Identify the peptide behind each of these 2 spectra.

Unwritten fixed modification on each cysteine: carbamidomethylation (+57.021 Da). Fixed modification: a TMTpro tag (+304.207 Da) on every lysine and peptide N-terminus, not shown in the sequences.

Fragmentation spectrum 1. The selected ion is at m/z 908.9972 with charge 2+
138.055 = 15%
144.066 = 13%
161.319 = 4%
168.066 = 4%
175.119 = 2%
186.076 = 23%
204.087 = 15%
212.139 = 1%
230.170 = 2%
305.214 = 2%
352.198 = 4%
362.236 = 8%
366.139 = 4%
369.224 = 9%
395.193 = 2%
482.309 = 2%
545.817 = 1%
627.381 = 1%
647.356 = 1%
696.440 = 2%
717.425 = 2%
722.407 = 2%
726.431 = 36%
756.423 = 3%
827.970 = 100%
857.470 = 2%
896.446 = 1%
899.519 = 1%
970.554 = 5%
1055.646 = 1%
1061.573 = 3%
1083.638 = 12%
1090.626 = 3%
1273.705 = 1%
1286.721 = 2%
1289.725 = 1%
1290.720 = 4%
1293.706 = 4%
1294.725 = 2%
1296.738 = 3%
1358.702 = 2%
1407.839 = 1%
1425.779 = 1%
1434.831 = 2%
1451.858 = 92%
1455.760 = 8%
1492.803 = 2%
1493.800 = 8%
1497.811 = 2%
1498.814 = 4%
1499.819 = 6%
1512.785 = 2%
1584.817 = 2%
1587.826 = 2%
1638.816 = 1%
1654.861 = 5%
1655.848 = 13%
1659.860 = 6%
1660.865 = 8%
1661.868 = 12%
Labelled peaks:
175.12: y1
369.22: y3
482.31: y4
696.44: y6
1090.63: y10
545.82: y10²⁺
362.24: b1
627.38: b4
756.42: b5
857.47: b6
970.55: b7
1083.64: b8
352.20: y3-NH3
1055.65: a8
138.06: ox HexNAc fragment
144.07: ox HexNAc fragment
168.07: ox HexNAc-2H2O
186.08: ox HexNAc-H2O
204.09: ox HexNAc
366.14: ox HexHexNAc
726.43: Y0²⁺
827.97: Y1²⁺
1451.86: Y0
395.19: int. PPAE
305.21: cleaved tag
First choice: GPPAET[Glycan:O-HexNAc1Hex1]LLPPR (0.90)
PTMs: O-linked sugar of composition HexNAc1Hex1 on T6 | Elemental formula: C74[13C]7H134N16[15N]2O28 | Precursor neutral mass: 1815.980 Da

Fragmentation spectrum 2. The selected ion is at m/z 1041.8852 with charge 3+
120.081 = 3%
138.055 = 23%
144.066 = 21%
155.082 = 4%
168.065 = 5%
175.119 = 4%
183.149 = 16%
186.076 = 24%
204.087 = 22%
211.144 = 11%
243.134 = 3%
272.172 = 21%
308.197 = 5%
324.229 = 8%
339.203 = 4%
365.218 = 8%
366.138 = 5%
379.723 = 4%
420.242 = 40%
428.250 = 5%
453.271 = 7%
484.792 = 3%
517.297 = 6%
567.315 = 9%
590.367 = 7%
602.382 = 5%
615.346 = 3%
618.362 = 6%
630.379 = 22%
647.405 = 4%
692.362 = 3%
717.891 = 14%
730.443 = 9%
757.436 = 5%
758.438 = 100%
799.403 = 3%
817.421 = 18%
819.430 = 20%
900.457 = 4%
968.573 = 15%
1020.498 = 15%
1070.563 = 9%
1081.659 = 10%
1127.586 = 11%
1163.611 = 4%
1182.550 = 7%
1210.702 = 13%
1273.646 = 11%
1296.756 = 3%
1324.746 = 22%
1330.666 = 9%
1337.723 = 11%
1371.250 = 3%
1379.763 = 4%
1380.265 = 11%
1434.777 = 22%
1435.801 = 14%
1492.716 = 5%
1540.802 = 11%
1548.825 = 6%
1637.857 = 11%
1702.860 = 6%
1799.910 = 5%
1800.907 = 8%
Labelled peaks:
175.12: y1
272.17: y2
817.42: y7
1070.56: y10
1127.59: y11
1337.72: y13
1434.78: y14
717.89: y14²⁺
1548.83: y15
420.24: b1
517.30: b2
630.38: b3
758.44: b4
968.57: b6
1081.66: b7
1210.70: b8
1324.75: b9
799.40: y7-H2O
602.38: a3
730.44: a4
1296.76: a9
138.06: ox HexNAc fragment
144.07: ox HexNAc fragment
168.07: ox HexNAc-2H2O
186.08: ox HexNAc-H2O
204.09: ox HexNAc
366.14: ox HexHexNAc
1379.76: Y0²⁺
155.08: int. GP
183.15: int. PL-CO
211.14: int. PL
243.13: int. LE
308.20: int. PPL
324.23: int. PLL
339.20: int. PLQ
365.22: int. PPLG
453.27: int. PLLE
567.32: int. PLLEN
120.08: immonium F
1380.27: Y0²⁺ 13C
First choice: DPLQPLLENPPLGPGVPT[Glycan:O-HexNAc1Hex1]AFEPR (0.90)
PTMs: O-linked sugar of composition HexNAc1Hex1 on T18 | Elemental formula: C135[13C]7H224N30[15N]2O46 | Precursor neutral mass: 3122.634 Da

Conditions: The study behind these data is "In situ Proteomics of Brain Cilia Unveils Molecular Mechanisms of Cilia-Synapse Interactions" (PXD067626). The biological source of the sample is Mus musculus. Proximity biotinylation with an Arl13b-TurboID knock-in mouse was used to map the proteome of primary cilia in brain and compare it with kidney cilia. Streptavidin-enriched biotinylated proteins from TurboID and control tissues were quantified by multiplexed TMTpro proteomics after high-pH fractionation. The proteins had been digested by trypsin. MS/MS fragmentation: HCD.